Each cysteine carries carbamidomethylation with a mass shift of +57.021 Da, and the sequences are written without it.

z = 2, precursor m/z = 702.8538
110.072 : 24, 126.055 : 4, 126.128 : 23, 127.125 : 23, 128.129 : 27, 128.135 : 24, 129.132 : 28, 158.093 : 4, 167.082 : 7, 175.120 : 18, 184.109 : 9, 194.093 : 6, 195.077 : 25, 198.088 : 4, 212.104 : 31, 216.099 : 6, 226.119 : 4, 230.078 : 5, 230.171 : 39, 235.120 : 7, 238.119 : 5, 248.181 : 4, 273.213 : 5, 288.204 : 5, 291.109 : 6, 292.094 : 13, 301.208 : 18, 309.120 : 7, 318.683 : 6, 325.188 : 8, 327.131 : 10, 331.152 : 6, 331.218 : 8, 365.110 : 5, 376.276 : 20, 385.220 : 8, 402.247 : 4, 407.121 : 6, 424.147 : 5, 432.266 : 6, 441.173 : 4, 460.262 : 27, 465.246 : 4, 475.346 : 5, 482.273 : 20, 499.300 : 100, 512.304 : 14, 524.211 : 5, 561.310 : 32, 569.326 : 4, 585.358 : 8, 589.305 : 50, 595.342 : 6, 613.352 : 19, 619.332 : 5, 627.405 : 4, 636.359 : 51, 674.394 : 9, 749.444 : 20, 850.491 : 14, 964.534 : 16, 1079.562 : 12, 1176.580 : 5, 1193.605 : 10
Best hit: NPNN[Deamidated]NTIHPNLR, very likely, 90% / NPN[Deamidated]NNTIHPNLR, long shot, 10%
Modified residues: deamidation on N4 | Theoretical neutral mass: 1403.6906 Da | Intensity explained: 48% | Backbone bonds with an ion: 10 of 11 | From protein: Aminopeptidase N (Anpep, P97449) | Observed mass: 1403.693 Da | Order not fixed by the main ion series: N1-P2
Assignments (first sequence): 110.072 (Imm-H); 158.093 (y1-NH3); 175.120 (y1); 184.109 (a2); 194.093 (b2-H2O); 195.077 (b2-NH3); 198.088 (int(NT-H2O)); 212.104 (b2); 216.099 (int(NT)); 230.078 (int(NN[Deamidated])); 235.120 (int(HP)); 288.204 (y2); 309.120 (b3-NH3); 325.188 (int(PNL)); 327.131 (int(PNN[Deamidated])); 385.220 (y3-NH3); 402.247 (y3); 424.147 (b4-NH3); 441.173 (b4); 482.273 (y4-NH3); 499.300 (y4); 619.332 (y5-NH3); 636.359 (y5); 749.444 (y6); 850.491 (y7); 964.534 (y8); 1079.562 (y9); 1176.580 (y10-NH3); 1193.605 (y10)

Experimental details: The sample was taken from Mus musculus. The study examines signaling changes underlying beta-cell dysfunction in obese diabetic db/db mice and their recovery toward a normal phenotype when moved from a hyperglycemic to a euglycemic environment. Pancreatic islets from db/db and wild-type mice were profiled by TMT-based quantitative phosphoproteomics and sialylated N-glycopeptide proteomics.